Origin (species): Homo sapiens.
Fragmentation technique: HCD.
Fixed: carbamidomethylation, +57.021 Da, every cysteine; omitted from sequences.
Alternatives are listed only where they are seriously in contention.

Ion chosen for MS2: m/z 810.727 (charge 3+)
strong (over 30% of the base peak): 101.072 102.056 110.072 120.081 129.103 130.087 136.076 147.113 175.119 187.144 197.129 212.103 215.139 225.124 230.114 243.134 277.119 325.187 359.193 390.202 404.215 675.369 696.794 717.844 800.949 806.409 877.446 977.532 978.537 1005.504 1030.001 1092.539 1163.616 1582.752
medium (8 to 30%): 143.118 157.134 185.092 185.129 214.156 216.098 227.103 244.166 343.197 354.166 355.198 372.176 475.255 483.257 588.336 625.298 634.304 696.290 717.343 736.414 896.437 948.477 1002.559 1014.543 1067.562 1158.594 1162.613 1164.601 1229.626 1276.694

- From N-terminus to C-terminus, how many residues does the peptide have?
  Peptide length = 24 residues.

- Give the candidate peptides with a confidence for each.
  ELEPEKQPMNAASGAAMSLAGAEK
Certainty: secure, 99%
Other contenders: n/a

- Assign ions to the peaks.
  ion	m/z
a2	215.139
y1-H2O	129.103
y12	1092.539
y1	147.113
b2	243.134
y11	1005.504
b2-H2O	225.124
y7	675.369
y9	877.446
y8	806.409
a1	102.056
internal AAS-H2O	212.103
y4	404.215
y21²⁺	1030.001
internal AAS	230.114
y1-NH3	130.087
immonium Q	101.072
internal PEKQ	483.257
b3	372.176
internal PEK	355.198
y5	475.255
b11-H2O²⁺	625.298
y10	948.477
b3-H2O	354.166
y6	588.336
internal ASG	216.098
b11²⁺	634.304

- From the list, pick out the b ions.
  b2, b3 and b11.

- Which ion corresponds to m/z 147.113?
  Ion y1 is the peak at m/z 147.113: the last residue (K), charge 1+.

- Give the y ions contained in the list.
  y1, y4, y5, y6, y7, y8, y9, y10, y11, y12 and y21.

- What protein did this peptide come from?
  Amino acid transporter heavy chain SLC3A2 (SLC3A2, P08195), residues 117 to 140.